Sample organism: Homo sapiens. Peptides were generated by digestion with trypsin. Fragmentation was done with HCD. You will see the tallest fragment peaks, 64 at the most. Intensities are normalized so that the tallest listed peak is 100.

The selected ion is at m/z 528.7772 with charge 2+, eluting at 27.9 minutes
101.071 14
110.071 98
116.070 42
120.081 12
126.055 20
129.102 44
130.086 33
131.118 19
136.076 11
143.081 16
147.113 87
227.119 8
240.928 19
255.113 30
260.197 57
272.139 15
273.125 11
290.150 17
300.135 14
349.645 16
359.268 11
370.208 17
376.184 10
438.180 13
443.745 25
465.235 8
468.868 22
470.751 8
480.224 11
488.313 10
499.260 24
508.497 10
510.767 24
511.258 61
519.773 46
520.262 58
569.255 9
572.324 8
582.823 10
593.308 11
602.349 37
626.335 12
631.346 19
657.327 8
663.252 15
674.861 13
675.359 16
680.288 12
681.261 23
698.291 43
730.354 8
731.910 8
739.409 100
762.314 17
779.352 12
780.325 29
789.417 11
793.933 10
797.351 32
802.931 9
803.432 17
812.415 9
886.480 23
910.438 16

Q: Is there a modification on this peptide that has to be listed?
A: Yes, it carries acetylation on the N-terminus.

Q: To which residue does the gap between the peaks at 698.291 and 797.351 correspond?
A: The spacing comes out at 99.060. That corresponds to valine (V), residue mass 99.068.

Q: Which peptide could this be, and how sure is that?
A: (+42.01)-QFHNEVLK (high, 99%)

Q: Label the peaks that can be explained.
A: 739.41 is y6; 110.07 is Imm-H; 147.11 is y1; 520.26 is precursor-NH3++; 260.20 is y2; 519.77 is precursor-H2O++; 129.10 is y1-H2O; 698.29 is b5; 602.35 is y5; 130.09 is y1-NH3; 797.35 is b6; 780.33 is b6-NH3; 443.75 is y7++; 886.48 is y7; 681.26 is b5-NH3; 290.15 is a2; 370.21 is y6++; 143.08 is a1; 349.65 is b5++; 910.44 is b7; 300.14 is b2-H2O; 101.07 is Imm-Q; 438.18 is b3-NH3; 779.35 is b6-H2O; 120.08 is Imm-F; 680.29 is b5-H2O; 359.27 is y3; 488.31 is y4; 569.26 is b4

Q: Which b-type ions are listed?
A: b4, b5, b6 and b7.

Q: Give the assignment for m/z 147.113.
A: Peak at m/z 147.113, assigned y1: the last residue (K), charge 1+.

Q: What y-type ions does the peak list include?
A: y1, y2, y3, y4, y5, y6 and y7.

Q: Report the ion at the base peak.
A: m/z 739.409 is y6: the last 6 residues (HNEVLK), charge 1+.